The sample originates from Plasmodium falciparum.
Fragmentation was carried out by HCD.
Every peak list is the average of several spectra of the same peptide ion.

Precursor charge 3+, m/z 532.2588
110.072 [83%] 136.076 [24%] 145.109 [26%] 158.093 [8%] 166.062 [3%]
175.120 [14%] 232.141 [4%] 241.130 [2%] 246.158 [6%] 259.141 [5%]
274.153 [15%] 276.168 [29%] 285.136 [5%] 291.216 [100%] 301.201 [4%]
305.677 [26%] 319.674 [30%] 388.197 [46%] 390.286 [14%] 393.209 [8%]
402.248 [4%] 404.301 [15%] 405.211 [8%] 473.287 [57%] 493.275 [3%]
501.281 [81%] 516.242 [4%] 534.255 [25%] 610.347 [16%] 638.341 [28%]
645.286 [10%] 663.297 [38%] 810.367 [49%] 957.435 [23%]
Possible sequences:
1. (+144.10)-ENIHFFEEETR - near certain, 99%
Mods: an iTRAQ 4-plex tag on the N-terminus
Molecular formula: C68[13C]3H103N18[15N]O23
Calculated monoisotopic mass: 1593.7545 Da
Explained intensity: 76%
Interpreted peaks:
110.072: H immonium
145.109: cleaved tag
158.093: y1-NH3
175.120: y1
246.158: a1
259.141: y2-NH3
274.153: b1
276.168: y2
285.136: int. HF
319.674: b4(2+)
388.197: b2
393.209: b5(2+)
405.211: y3
473.287: a3
501.281: b3
516.242: y4-H2O
534.255: y4
610.347: a4
638.341: b4
645.286: y5-H2O
663.297: y5
810.367: y6
957.435: y7